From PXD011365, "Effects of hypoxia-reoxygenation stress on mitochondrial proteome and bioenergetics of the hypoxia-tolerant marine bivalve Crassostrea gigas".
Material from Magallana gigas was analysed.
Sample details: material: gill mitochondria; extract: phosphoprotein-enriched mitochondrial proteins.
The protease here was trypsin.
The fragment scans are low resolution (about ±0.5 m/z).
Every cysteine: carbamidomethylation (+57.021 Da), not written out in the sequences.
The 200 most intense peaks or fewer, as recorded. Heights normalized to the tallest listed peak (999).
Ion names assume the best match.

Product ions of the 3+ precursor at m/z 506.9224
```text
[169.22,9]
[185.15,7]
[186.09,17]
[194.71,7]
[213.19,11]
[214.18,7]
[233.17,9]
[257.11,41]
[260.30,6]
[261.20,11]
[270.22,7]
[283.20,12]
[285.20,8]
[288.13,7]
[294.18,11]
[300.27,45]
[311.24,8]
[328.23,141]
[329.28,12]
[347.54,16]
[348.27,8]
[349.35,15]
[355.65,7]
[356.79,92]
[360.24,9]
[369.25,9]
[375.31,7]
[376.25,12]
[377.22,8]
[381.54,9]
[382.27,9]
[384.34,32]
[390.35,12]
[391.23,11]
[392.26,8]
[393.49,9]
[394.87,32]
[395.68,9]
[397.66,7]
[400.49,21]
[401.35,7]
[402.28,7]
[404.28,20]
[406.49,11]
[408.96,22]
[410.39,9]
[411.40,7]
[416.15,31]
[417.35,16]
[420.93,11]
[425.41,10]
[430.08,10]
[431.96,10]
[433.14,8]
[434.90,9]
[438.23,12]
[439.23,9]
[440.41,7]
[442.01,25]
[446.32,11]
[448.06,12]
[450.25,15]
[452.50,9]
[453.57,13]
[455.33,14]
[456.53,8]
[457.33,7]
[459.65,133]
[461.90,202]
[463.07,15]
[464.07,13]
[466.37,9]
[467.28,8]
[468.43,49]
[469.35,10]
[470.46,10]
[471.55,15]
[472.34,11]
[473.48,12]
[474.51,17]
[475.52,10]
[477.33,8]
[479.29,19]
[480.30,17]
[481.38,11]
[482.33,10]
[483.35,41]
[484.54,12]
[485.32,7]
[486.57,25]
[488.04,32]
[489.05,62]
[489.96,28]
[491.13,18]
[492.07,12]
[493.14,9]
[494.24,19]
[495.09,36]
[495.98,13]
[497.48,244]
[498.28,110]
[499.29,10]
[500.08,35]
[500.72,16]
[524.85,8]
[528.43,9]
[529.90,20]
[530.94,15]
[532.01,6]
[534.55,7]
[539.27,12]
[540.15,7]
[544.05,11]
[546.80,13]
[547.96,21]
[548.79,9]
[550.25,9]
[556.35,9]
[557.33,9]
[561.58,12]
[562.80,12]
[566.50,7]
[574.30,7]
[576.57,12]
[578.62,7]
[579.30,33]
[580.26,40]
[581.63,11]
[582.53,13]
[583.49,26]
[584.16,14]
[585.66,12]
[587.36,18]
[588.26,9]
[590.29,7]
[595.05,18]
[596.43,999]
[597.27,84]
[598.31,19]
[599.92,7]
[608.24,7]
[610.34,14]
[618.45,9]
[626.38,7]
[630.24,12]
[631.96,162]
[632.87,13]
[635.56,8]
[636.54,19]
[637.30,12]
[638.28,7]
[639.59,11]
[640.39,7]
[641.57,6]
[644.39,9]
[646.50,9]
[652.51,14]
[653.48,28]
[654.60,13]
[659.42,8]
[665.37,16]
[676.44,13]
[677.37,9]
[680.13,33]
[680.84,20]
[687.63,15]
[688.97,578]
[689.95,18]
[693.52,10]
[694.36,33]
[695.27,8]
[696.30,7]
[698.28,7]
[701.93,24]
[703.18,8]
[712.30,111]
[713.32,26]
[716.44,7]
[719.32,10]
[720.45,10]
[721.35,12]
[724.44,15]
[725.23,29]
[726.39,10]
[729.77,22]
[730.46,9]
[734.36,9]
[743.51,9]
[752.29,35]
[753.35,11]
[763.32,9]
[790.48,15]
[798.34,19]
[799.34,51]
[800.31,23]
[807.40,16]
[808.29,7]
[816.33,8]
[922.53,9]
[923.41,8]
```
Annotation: 712.30 y6, 356.79 y6++, 461.90 y8++ +PI, 547.96 y10++ +GD, 596.43 y11++ +P, 631.96 y12++ +A, 688.97 y13++ +N, 459.65 y13+++, 257.11 b3 +AAN, 328.23 b4 +A, 579.30 b7-H2O, 580.26 b7-NH3, 713.32 y6 isotope
Proposed sequence: AANAPGDPIPEHTTK
Match confidence: almost certain, 99%
PTMs: none
Elemental formula: C65H103N19O23
Theoretical neutral mass: 1517.7474 Da
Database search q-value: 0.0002
Measured neutral mass: 1517.745 Da
Order taken from the database: G6-D7, P8-I9, P10-K15